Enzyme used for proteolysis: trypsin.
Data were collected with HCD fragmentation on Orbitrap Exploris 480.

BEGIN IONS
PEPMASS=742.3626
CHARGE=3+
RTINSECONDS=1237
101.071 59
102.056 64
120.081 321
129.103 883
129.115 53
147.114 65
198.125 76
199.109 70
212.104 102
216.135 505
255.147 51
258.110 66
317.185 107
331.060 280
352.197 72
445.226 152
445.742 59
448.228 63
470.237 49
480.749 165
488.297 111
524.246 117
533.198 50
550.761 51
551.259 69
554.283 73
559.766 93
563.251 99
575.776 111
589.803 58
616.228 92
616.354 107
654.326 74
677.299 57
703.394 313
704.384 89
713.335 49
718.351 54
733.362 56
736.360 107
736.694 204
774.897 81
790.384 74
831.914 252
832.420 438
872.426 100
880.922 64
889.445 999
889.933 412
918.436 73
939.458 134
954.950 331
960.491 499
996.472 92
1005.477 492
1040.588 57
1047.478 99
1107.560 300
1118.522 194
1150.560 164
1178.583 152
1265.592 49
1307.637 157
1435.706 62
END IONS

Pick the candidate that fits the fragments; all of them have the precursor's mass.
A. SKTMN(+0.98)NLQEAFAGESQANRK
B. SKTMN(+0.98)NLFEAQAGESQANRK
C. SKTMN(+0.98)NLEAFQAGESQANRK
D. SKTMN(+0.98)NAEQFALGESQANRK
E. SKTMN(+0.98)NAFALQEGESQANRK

A: SKTMN(+0.98)NLQEAFAGESQANRK. Matches among the b and y ions: 34 for A, 23 for B, 23 for C, 17 for D and 17 for E.

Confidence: confident, 98%
Annotated peaks: 101.071 (imm. Q) | 102.056 (imm. E) | 120.081 (imm. F) | 129.103 (y1-H2O) | 129.115 (imm. R) | 147.114 (y1) | 198.125 (b2-H2O) | 199.109 (b2-NH3) | 216.135 (b2) | 258.110 (int. QE) | 317.185 (b3) | 352.197 (y6 2+) | 445.226 (y8 2+) | 448.228 (b4) | 480.749 (y9 2+) | 488.297 (y4) | 524.246 (b9 2+) | 550.761 (b10-H2O 2+) | 551.259 (b10-NH3 2+) | 554.283 (y10 2+) | 559.766 (b10 2+) | 563.251 (b5) | 589.803 (y11 2+) | 616.354 (y5) | 654.326 (y12 2+) | 677.299 (b6) | 703.394 (y6) | 718.351 (y13 2+) | 736.360 (parent-H2O 3+) | 736.694 (parent-NH3 3+) | 774.897 (y14 2+) | 790.384 (b7) | 831.914 (y15 2+) | 832.420 (y7) | 872.426 (y8-NH3) | 880.922 (y16-NH3 2+) | 889.445 (y8) | 918.436 (b8) | 954.950 (y17 2+) | 960.491 (y9) | 996.472 (y18-H2O 2+) | 1005.477 (y18 2+) | 1047.478 (b9) | 1107.560 (y10) | 1118.522 (b10) | 1178.583 (y11) | 1265.592 (b11) | 1307.637 (y12) | 1435.706 (y13)